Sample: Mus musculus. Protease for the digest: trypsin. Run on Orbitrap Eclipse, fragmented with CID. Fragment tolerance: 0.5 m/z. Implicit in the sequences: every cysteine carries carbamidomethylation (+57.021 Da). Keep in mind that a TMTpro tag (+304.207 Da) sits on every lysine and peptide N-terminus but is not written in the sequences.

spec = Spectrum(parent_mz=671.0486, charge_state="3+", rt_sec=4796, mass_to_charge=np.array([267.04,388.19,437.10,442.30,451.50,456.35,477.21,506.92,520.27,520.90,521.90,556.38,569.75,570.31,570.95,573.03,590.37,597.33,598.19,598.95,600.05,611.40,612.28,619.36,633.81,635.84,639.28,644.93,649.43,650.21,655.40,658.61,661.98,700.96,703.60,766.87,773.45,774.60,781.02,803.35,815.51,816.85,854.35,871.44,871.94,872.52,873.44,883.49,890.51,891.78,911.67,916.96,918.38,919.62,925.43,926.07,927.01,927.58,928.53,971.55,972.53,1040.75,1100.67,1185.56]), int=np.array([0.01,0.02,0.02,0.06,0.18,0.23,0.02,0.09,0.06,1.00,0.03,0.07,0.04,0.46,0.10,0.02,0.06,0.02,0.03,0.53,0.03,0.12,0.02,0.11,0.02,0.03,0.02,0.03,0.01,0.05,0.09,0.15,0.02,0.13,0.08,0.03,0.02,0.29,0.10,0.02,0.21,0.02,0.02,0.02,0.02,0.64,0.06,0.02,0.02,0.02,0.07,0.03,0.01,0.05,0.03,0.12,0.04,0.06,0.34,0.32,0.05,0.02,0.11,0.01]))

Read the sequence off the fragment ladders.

The precursor is at m/z 671.0486, its charge is 3+, and its neutral mass is 2010.124 Da.

y-ion ladder, read starting at the C-terminus, from H2O plus a proton (19.018):
y1 451.50: +432.48 = K(+304.21)
y2 611.40: +159.90 = C(+57.02)
y4 815.51: +204.11 = a gap that fits F + G, or G + M(+15.99) (order open)
y5 872.52: +57.01 = G
y6 971.55: +99.03 = V
y7 1100.67: +129.12 = E
Gap between the last y ion and the whole peptide (MH+): 910.46 = residues not identified by this step

b series, reading in from the N-terminus, initial value a proton (1.007):
b? 590.37: +589.36 = a gap that fits E + R, or V + W, after taking off the terminal +304.21 (order open)
b? 703.60: +113.23 = L/I
b? 774.60: +71.00 = A
b? 911.67: +137.07 = H
b? 1040.75: +129.08 = E

Together the steps give <gap 589.36>LAHEVG<gap 204.11>CK, with each open stretch written as its mass. Read L as L or I.

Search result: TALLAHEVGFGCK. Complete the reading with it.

- [TMTpro]-TAL: calculated 589.376, observed 589.36
- FG: calculated 204.090, observed 204.11
Peptide mass: 2010.122 Da (calculated).

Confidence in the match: confident, 99%
Peak assignments: 451.50 y(1), 456.35 b(6)²⁺, 520.90 b(7)²⁺, 570.31 b(8)²⁺, 590.37 b(3), 598.95 b(9)²⁺, 611.40 y(2), 612.28 y(2) isotope, 619.36 y(8)²⁺, 700.96 b(11)²⁺, 703.60 b(4), 774.60 b(5), 781.02 b(12)²⁺, 815.51 y(4), 872.52 y(5), 873.44 y(5) isotope, 911.67 b(6), 971.55 y(6), 972.53 y(6) isotope, 1040.75 b(7), 1100.67 y(7)